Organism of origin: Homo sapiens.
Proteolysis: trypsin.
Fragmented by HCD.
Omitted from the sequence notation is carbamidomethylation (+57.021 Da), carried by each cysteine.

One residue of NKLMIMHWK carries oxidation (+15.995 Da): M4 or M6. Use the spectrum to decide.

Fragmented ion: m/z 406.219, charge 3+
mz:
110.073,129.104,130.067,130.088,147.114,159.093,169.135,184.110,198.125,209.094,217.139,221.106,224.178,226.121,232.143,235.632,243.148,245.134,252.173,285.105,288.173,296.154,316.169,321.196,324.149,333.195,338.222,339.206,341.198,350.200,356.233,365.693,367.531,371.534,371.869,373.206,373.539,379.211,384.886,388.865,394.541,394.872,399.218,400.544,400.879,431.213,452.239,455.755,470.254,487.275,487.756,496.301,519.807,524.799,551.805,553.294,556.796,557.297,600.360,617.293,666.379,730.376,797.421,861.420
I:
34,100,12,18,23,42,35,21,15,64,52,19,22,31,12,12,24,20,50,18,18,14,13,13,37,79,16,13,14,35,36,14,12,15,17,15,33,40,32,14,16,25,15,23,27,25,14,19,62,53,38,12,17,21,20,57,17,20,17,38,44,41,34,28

The fragment evidence, b4 at 487.275, b5 at 600.360 and y4 at 617.293, agrees with M6 but not with M4. NKLMIM(ox)HWK, modified at M6.

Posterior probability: 99%
What each peak is: 147.114: y1 +K | 333.195: y2 +W | 470.254: y3 +H | 235.632: y3(2+) | 617.293: y4 +M(ox) | 730.376: y5 +I | 365.693: y5(2+) | 861.420: y6 +M | 431.213: y6(2+) | 487.756: y7(2+) +L | 551.805: y8(2+) +K | 243.148: b2 +NK | 356.233: b3 +L | 487.275: b4 +M | 600.360: b5 +I | 129.104: y1-H2O | 130.088: y1-NH3 | 316.169: y2-NH3 | 553.294: y4-CH4SO | 666.379: y5-CH4SO | 797.421: y6-CH4SO | 455.755: y7-CH4SO(2+) | 519.807: y8-CH4SO(2+) | 226.121: b2-NH3 | 338.222: b3-H2O | 339.206: b3-NH3 | 384.886: p-CH4SO(3+) | 400.544: p-NH3(3+) | 110.073: imm. H | 159.093: imm. W | 400.879: p-NH3(3+) M+1